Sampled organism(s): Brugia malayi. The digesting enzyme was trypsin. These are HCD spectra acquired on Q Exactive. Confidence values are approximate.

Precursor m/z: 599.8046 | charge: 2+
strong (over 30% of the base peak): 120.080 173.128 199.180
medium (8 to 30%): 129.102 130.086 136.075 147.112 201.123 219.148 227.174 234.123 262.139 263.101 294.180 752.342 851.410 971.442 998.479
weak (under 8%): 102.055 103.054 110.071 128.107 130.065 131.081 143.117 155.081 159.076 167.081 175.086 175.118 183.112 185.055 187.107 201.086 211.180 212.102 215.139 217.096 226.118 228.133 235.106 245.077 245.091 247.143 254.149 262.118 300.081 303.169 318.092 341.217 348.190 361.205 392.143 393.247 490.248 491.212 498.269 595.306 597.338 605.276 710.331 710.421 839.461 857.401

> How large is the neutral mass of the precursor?
A neutral mass of 1197.595 Da follows from (m/z − 1.00728) × 2.

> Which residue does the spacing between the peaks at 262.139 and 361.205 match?
A gap of 99.066 fits valine (V), residue mass 99.068.

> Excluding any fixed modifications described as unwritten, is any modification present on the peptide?
No reportable modification.

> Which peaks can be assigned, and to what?
y1 +K 147.112
y2 +D 262.139
y3 +V 361.205
y4 +E 490.248
y5 +D 605.276
y6 +F 752.342
y7 +V 851.410
y8 +F 998.479
b2 +SL 201.123
b3 +F 348.190
y1-H2O 129.102
y1-NH3 130.086
b2-H2O 183.112
a2 173.128
FV-CO internal 219.148
FD-CO internal 235.106
DE internal 245.077
FV internal 247.143
FD internal 263.101
FDE internal 392.143
VFDE internal 491.212
imm E 102.055
imm F 120.080

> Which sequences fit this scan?
SLFVFDEVDK (0.99)

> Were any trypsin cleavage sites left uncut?
No missed sites.

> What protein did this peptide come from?
Torsin (Bm6374, A0A0H5SHH5), residues 170 to 179.

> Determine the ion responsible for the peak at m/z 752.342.
m/z 752.342 is assigned as y6, that is, the last 6 residues (FDEVDK), charge 1+.

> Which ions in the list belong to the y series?
y1, y2, y3, y4, y5, y6, y7 and y8.